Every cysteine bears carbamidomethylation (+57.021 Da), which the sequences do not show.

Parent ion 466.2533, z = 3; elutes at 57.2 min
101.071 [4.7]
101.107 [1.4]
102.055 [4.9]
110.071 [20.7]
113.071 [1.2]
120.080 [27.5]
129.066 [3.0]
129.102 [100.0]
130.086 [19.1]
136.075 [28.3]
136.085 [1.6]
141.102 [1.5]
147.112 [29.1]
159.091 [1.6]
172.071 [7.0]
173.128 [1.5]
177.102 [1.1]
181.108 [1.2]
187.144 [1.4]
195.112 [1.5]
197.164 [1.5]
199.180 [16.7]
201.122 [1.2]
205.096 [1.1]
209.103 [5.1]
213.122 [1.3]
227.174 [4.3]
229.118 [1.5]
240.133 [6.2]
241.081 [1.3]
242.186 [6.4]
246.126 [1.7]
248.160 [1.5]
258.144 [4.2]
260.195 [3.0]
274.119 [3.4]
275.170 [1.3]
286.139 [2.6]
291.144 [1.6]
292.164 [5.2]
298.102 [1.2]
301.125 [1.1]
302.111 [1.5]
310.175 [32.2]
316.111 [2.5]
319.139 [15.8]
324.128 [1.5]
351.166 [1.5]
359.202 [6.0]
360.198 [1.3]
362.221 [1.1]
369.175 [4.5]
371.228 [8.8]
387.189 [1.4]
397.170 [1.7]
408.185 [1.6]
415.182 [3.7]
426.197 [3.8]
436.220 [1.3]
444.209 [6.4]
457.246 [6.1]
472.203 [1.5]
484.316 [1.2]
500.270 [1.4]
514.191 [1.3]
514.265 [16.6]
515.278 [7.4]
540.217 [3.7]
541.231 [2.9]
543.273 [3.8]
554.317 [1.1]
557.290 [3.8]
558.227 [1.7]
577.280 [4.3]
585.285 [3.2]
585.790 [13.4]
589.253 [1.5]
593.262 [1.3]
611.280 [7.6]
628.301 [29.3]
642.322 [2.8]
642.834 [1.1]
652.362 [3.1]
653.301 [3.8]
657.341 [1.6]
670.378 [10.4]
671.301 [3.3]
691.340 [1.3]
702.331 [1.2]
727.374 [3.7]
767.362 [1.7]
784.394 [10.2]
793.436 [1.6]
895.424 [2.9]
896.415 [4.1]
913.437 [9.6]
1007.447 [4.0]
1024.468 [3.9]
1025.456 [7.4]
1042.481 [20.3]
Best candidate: ILKEEGVNGFYK, probability 0.99
Explained intensity: 78%
Cleavages seen: 10 of 11
Order not fixed by the main ion series: none
Peaks accounted for:
| m/z | ion |
|---|---|
| 147.112 | y1 |
| 310.175 | y2 |
| 457.246 | y3 |
| 514.265 | y4 |
| 628.301 | y5 |
| 727.374 | y6 |
| 784.394 | y7 |
| 913.437 | y8 |
| 1042.481 | y9 |
| 585.790 | y10^2 |
| 227.174 | b2 |
| 484.316 | b4 |
| 670.378 | b6 |
| 129.102 | y1-18 |
| 130.086 | y1-17 |
| 292.164 | y2-18 |
| 611.280 | y5-17 |
| 767.362 | y7-17 |
| 895.424 | y8-18 |
| 896.415 | y8-17 |
| 1024.468 | y9-18 |
| 1025.456 | y9-17 |
| 577.280 | y10-17^2 |
| 652.362 | b6-18 |
| 199.180 | a2 |
| 172.071 | NG internal |
| 177.102 | GF-28 internal |
| 205.096 | GF internal |
| 240.133 | KE-18 internal |
| 242.186 | LK internal |
| 258.144 | KE internal |
| 286.139 | EGV internal |
| 298.102 | EEG-18 internal |
| 316.111 | EEG internal |
| 319.139 | NGF internal |
| 369.175 | KEE-18 internal |
| 371.228 | LKE internal |
| 387.189 | KEE internal |
| 415.182 | EEGV internal |
| 444.209 | KEEG internal |
| 500.270 | LKEE internal |
| 101.107 | imm(K) |
| 102.055 | imm(E) |
| 120.080 | imm(F) |
| 136.075 | imm(Y) |

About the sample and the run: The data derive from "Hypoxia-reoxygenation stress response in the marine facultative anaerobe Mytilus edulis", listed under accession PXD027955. The sample material stems from Mytilus edulis. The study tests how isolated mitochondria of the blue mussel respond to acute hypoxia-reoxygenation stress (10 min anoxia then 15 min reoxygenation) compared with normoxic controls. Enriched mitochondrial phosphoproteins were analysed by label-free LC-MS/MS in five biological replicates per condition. Experimental condition: material: digestive gland mitochondria; extract: phosphoprotein enrichment; treatment: normoxic control. Enzyme: trypsin. Measurements were performed with Q Exactive as the instrument.